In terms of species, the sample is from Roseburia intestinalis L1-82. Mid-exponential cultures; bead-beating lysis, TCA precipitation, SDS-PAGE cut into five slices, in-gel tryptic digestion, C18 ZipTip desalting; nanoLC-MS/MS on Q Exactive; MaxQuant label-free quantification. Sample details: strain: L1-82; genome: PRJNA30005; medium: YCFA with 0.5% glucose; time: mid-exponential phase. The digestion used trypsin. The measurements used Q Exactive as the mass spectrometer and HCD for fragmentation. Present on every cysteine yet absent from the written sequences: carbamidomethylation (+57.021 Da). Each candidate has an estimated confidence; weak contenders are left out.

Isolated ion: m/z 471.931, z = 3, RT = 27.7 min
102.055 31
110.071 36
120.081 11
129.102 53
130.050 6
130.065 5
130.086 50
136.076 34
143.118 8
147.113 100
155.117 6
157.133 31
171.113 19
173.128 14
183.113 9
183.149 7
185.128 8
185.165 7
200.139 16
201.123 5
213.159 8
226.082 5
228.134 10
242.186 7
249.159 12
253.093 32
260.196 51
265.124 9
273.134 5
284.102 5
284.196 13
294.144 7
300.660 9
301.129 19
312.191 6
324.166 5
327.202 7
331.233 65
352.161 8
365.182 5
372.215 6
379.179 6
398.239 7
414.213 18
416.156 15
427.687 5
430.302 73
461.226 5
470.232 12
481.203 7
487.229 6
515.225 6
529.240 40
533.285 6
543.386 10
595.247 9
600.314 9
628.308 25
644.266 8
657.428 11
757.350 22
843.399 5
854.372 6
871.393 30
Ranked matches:
* LYHDVENIVAIK | confident, 99%
PTMs: none
Calculated monoisotopic mass: 1412.7664 Da
Intensity explained: 86%
Bonds covered: 9 of 11
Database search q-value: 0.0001
Protein match: 4-hydroxy-tetrahydrodipicolinate synthase (dapA, C7GAJ1)
Residues the ladder does not order: L1-H3
Annotation: 147.113 is y1; 430.302 is y4; 331.233 is y3; 129.102 is y1-H2O; 260.196 is y2; 130.086 is y1-NH3; 529.240 is b4; 110.071 is Imm-H; 136.076 is Imm-Y; 253.093 is int. HD; 102.055 is Imm-E; 157.133 is int. AI-CO; 871.393 is b7; 628.308 is b5; 757.350 is b6; 301.129 is int. YH; 171.113 is int. VA; 414.213 is b3; 200.139 is int. NI-CO; 416.156 is int. YHD; 284.196 is int. IVA; 249.159 is a2; 657.428 is y6; 543.386 is y5; 228.134 is int. NI; 265.124 is b4 2+; 600.314 is a5; 185.128 is int. AI; 213.159 is int. IV; 352.161 is int. HDV; 143.118 is int. VA-CO; 185.165 is int. IV-CO; 398.239 is int. NIVA; 327.202 is int. NIV; 481.203 is int. HDVE; 242.186 is y2-H2O; 515.225 is int. YHDV; 379.179 is b6 2+; 854.372 is b7-NH3; 843.399 is a7; 273.134 is int. YH-CO; 427.687 is b7-NH3 2+